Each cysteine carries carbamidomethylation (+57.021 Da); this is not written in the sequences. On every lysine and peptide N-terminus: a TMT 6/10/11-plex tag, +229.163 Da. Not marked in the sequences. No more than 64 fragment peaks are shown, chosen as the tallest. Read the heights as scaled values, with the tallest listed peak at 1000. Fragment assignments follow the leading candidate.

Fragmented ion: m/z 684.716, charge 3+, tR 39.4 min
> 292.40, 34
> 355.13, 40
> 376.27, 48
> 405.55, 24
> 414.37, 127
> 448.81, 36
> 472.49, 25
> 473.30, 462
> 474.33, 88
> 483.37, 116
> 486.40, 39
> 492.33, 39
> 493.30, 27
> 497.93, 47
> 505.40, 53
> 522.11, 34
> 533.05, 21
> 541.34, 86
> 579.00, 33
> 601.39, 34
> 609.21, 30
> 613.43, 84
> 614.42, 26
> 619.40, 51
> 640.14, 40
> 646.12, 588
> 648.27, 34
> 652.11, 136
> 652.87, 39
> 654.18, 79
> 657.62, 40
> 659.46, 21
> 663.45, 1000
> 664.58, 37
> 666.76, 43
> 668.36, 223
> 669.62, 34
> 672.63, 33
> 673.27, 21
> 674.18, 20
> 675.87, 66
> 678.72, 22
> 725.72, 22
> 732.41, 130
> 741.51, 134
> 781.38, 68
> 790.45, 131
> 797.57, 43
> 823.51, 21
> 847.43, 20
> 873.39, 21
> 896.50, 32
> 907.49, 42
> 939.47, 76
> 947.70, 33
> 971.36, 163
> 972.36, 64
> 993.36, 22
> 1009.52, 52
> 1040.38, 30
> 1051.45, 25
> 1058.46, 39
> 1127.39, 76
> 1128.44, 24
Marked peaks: 473.30 (b2); 474.33 (b2+i); 505.40 (y7(2+)); 579.00 (y8(2+)); 790.45 (y12(2+)); 847.43 (y13(2+)); 896.50 (b6); 939.47 (b13(2+)); 1009.52 (y7)
Candidate sequences:
  ENPNLVM(ox)PPKPADR [0.99]
PTMs: oxidation on M7
Formula: C84[13C]8H152N22[15N]2O26S
Theoretical neutral mass: 2051.1239 Da
Explained intensity: 18%
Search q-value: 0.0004
Observed mass: 2051.126 Da
Residues the ladder does not order: P3-V6, P8-D13

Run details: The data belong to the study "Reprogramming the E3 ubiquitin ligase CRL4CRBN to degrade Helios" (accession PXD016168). The sample derives from Homo sapiens. Experimental condition: run type: fraction series; strain: Jurkat; material: cells; health: T-cell acute lymphoblastic leukemia cell line; time: 4 hours; tmt channels: vehicle (DMSO) x3, ALV1 1 µM, ALV2 1 µM; fraction: 1. Proteins were digested with trypsin. The instrument was Orbitrap Fusion Lumos, and the fragmentation method was CID. The fragment scans are low resolution (about ±0.5 m/z).